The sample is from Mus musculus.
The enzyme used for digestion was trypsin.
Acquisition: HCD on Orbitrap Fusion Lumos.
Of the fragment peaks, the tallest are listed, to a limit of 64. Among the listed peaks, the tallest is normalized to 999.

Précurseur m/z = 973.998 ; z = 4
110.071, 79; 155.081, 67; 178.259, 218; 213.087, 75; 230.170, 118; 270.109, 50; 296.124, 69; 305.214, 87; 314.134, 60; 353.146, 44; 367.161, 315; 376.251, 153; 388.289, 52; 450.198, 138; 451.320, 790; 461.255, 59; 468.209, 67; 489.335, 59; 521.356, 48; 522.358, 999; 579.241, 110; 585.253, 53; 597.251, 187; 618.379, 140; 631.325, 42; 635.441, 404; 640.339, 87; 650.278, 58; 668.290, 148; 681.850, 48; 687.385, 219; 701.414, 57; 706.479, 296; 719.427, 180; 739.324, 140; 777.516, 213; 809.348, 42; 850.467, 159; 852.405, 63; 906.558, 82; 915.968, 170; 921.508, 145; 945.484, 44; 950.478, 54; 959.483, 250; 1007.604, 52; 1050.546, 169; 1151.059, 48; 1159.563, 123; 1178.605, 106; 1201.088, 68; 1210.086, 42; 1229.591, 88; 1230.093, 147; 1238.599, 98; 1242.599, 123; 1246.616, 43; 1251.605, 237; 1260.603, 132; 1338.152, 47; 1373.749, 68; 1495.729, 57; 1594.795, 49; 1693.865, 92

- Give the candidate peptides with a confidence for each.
  [TMTpro]-ALETMAEQTTDVVHSPSTDTTPGPDTEAALAK[TMTpro]
Confidence: 99%

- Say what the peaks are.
  y1 451.32, y2 522.36, y3 635.44, y4 706.48, y5 777.52, y6 906.56, y7 1007.60, y11 1373.75, y11^2+ 687.39, b1 376.25, b2 489.34, b3 618.38, b4 719.43, b5 850.47, b6 921.51, b7 1050.55, b8 1178.61, b11 1495.73, b12 1594.80, b13 1693.87, b14^2+ 915.97, b15^2+ 959.48, b19^2+ 1159.56, b20^2+ 1210.09, b21^2+ 1260.60, b4-H2O 701.41, b15-H2O^2+ 950.48, b20-H2O^2+ 1201.09, b21-H2O^2+ 1251.61, internal-PG 155.08, internal-PD 213.09, internal-GPD 270.11, internal-PDT-H2O 296.12, internal-PDT 314.13, internal-PGPD 367.16, internal-PGPDT 468.21, internal-PDTEAA 585.25, internal-PGPDTE 597.25, immonium H 110.07, whole tag 305.21

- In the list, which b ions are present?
  b1, b2, b3, b4, b5, b6, b7, b8, b11, b12, b13, b14, b15, b19, b20 and b21.

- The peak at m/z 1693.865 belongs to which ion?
  m/z 1693.865 represents b13, namely the first 13 residues (ALETMAEQTTDVV), charge 1+.